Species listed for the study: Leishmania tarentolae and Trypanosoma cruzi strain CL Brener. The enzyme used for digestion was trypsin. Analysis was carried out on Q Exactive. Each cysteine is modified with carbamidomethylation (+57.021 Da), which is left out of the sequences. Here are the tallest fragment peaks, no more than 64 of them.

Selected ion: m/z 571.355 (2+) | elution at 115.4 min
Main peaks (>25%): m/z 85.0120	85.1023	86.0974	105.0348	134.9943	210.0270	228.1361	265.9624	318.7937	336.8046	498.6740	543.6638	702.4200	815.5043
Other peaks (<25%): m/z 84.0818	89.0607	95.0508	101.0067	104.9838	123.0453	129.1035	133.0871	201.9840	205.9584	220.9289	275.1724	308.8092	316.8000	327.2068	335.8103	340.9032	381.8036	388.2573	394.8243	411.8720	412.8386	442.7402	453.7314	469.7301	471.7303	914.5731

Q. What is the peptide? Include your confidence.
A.
- LNVLSNILQK, 99%

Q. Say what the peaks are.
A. 228.1361 is b2+, 86.0974 is L/I immonium, 702.4200 is y6+, 815.5043 is y7+, 129.1035 is y1-H2O+, 914.5731 is y8+, 275.1724 is y2+, 327.2068 is b3+, 388.2573 is y3+, 84.0818 is K-NH3 immonium

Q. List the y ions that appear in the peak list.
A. y2, y3, y6, y7 and y8.